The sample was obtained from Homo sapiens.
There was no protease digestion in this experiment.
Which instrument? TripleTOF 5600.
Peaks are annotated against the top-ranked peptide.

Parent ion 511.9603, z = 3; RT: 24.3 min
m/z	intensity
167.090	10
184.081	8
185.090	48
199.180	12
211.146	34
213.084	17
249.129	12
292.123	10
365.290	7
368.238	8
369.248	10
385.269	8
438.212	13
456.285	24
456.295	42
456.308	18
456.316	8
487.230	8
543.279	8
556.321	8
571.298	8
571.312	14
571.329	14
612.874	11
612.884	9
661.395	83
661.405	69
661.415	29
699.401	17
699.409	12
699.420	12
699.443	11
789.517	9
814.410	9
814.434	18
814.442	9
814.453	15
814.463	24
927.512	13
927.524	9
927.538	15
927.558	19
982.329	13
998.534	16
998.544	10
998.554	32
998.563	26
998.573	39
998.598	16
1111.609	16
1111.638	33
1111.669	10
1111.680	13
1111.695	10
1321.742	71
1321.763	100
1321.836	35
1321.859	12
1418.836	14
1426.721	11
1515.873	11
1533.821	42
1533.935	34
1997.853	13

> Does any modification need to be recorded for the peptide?
Modifications to report: none.

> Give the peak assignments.
y4 456.295; y5 +D 571.312; y6 +K 699.420; y7 +D 814.442; y8 +L 927.524; y9 +A 998.563; y10 +I 1111.638; y10^2 556.321; y11^2 +L 612.874; y12 +P 1321.763; y12^2 661.395; y13 +P 1418.836; b2 +DP 213.084; a2 185.090

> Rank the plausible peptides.
1) DPPLIALDKDAPLR | high

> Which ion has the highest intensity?
The signal at m/z 1321.763 corresponds to y12, namely the last 12 residues (PLIALDKDAPLR), charge 1+.

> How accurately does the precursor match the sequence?
Error +1.8 ppm vs. calculated m/z 511.9594.